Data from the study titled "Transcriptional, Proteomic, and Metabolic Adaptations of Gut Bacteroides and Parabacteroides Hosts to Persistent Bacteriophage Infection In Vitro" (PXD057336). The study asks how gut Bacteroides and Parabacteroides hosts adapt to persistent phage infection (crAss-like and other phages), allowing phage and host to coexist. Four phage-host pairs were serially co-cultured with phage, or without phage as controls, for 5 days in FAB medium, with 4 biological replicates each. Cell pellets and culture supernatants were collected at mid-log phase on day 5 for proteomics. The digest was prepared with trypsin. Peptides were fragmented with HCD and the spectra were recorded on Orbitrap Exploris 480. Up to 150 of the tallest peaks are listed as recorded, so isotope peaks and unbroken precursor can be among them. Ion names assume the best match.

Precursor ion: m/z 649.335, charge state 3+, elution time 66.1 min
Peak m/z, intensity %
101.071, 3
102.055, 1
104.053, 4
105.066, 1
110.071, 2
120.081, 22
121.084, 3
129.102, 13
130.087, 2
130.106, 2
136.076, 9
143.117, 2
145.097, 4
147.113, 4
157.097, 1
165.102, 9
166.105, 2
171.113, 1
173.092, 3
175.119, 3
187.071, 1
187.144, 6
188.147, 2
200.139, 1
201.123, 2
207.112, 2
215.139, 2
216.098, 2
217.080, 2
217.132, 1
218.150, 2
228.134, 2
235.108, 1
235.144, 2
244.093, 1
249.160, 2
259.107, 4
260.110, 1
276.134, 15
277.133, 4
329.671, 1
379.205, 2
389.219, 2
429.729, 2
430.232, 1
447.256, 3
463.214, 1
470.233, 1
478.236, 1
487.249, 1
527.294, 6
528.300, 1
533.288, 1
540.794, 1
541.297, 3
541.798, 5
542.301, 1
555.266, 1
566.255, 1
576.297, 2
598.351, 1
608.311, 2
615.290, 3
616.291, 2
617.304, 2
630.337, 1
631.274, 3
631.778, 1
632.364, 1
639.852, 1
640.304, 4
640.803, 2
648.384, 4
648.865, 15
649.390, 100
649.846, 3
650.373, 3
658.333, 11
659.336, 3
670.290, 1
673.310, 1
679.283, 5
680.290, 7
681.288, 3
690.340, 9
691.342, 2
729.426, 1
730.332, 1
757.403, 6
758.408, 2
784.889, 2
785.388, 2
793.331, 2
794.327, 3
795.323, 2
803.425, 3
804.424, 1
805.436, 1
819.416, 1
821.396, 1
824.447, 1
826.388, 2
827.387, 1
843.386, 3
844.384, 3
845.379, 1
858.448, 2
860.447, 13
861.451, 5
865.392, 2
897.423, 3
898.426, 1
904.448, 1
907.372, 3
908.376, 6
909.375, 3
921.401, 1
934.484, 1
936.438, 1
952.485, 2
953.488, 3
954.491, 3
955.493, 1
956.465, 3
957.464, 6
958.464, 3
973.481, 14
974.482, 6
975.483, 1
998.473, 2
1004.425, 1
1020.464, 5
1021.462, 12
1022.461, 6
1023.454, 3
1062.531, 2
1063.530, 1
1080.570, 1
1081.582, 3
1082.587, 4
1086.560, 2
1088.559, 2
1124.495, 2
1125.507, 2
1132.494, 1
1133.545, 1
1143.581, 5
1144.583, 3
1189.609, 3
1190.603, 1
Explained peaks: 147.113: y_1 +K | 218.150: y_2 +A | 447.256: y_4 +TQ | 576.297: y_5 +E | 690.340: y_6 +N | 803.425: y_7 +L | 860.447: y_8 +G | 1088.559: y_10 +DL | 1189.609: y_11 +T | 527.294: b_4 | 658.333: b_5 +M | 329.671: b_5++ | 757.403: b_6 +V | 379.205: b_6++ | 858.448: b_7 +T | 429.729: b_7++ | 973.481: b_8 +D | 1086.560: b_9 +L | 1143.581: b_10 +G | 129.102: y_1-H2O | 130.087: y_1-NH3 | 200.139: y_2-H2O | 201.123: y_2-NH3 | 673.310: y_6-NH3 | 478.236: b_8-H2O++ | 630.337: a_5 | 101.071: immonium Q | 102.055: immonium E | 104.053: immonium M | 130.106: y_1-H2O 13C | 430.232: b_7++ 13C | 528.300: b_4 13C | 659.336: b_5 13C | 691.342: y_6 13C | 758.408: b_6 13C | 804.424: y_7 13C | 861.451: y_8 13C | 974.482: b_8 13C | 975.483: b_8 13C2 | 1144.583: b_10 13C | 1190.603: y_11 13C
Rank 1: RIEQMVTDLGLNETQAK
Reliability: 99%
Modifications: none
Formula: C81H140N24O29S
Matched intensity: 27%
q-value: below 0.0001
Precursor neutral mass: 1944.983 Da
Stretches of unproven order: R1-Q4, T14-Q15
Looks chimeric with: FQLNNPMM[Oxidation]ER [z=2] - 175.119: y_1 | 276.134: b_2 | 389.219: b_3 | 617.304: b_5 | 793.331: y_6 | 907.372: y_7 | 1020.464: y_8